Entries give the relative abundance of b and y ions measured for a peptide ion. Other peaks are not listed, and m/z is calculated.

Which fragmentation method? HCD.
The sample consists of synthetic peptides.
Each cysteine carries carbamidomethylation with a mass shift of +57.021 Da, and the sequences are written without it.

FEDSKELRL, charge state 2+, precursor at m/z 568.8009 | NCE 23
```
132.102 (int. 5.9) y1
277.118 (int. 44.1) b2
288.203 (int. 14.0) y2
373.232 (int. 19.1) y6 2+
392.145 (int. 36.3) b3
401.287 (int. 35.9) y3
430.745 (int. 89.8) y7 2+
479.177 (int. 15.3) b4
495.267 (int. 48.3) y8 2+
503.254 (int. 63.9) b8 2+
530.330 (int. 32.1) y4
658.425 (int. 16.1) y5
736.315 (int. 24.9) b6
745.457 (int. 42.8) y6
860.484 (int. 100.0) y7
```

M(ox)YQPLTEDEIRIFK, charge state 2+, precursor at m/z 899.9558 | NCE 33
```
147.113 (int. 5.5) y1
294.181 (int. 6.7) y2
311.106 (int. 31.5) b2
407.265 (int. 3.2) y3
439.165 (int. 49.2) b3
563.366 (int. 3.6) y4
649.301 (int. 3.2) b5
676.450 (int. 8.4) y5
680.877 (int. 10.6) y11 2+
805.493 (int. 11.0) y6
920.520 (int. 10.2) y7
1049.563 (int. 9.4) y8
1150.610 (int. 14.7) y9
1263.694 (int. 3.8) y10
1360.747 (int. 100.0) y11
1488.806 (int. 4.3) y12
```

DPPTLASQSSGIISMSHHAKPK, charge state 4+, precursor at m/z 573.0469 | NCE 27
```
147.113 (int. 19.8) y1
213.087 (int. 20.0) b2
244.166 (int. 28.7) y2
372.261 (int. 4.7) y3
411.187 (int. 5.1) b4
435.908 (int. 4.6) y12 3+
464.919 (int. 6.1) y13 3+
468.248 (int. 7.6) y8 2+
511.764 (int. 57.0) y9 2+
524.271 (int. 22.8) b5
568.306 (int. 99.9) y10 2+
580.357 (int. 5.7) y5
589.305 (int. 5.6) y17 3+
595.309 (int. 52.4) b6
624.848 (int. 22.1) y11 2+
653.358 (int. 83.0) y12 2+
682.341 (int. 20.4) b7
693.034 (int. 52.7) y20 3+
696.874 (int. 58.1) y13 2+
740.390 (int. 100.0) y14 2+
804.420 (int. 11.0) y15 2+
804.448 (int. 11.0) y7
810.399 (int. 26.3) b8
847.936 (int. 14.9) y16 2+
897.431 (int. 9.4) b9
1022.520 (int. 11.4) y9
1023.507 (int. 7.7) b20 2+
1041.485 (int. 8.4) b11
```